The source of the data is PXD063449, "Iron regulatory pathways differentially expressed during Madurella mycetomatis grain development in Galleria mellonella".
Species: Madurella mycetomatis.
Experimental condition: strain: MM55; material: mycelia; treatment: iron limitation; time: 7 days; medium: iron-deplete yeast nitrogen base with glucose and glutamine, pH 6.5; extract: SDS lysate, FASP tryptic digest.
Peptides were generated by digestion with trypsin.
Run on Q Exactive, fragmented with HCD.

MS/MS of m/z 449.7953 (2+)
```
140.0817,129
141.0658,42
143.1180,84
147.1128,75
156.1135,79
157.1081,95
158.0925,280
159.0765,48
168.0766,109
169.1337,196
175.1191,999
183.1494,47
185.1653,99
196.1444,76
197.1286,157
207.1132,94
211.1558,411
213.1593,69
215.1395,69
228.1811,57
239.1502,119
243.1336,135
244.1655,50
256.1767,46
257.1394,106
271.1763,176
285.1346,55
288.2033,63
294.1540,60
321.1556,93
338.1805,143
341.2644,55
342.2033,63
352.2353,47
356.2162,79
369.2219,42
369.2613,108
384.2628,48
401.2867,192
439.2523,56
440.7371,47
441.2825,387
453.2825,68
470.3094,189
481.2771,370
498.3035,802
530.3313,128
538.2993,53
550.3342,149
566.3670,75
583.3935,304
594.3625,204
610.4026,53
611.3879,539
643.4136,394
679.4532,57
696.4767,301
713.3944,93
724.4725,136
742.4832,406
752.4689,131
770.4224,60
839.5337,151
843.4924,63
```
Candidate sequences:
1. RVLELLR [60%]
2. RVELLLR [15%]
Annotated peaks for the first candidate: 157.1081 [y(1)-H2O] | 158.0925 [y(1)-NH3] | 175.1191 [y(1)] | 185.1653 [int VL-CO] | 213.1593 [int VL] | 215.1395 [int LE-CO] | 228.1811 [a(2)] | 239.1502 [b(2)-NH3] | 243.1336 [int LE] | 256.1767 [b(2)] | 271.1763 [y(2)-NH3] | 288.2033 [y(2)] | 341.2644 [a(3)] | 342.2033 [int VLE] | 352.2353 [b(3)-NH3] | 356.2162 [int LEL] | 369.2613 [b(3)] | 384.2628 [y(3)-NH3] | 401.2867 [y(3)] | 441.2825 [prec-NH3²⁺] | 470.3094 [a(4)] | 481.2771 [b(4)-NH3] | 498.3035 [b(4)] | 530.3313 [y(4)] | 583.3935 [a(5)] | 594.3625 [b(5)-NH3] | 611.3879 [b(5)] | 643.4136 [y(5)] | 696.4767 [a(6)] | 724.4725 [b(6)] | 742.4832 [y(6)]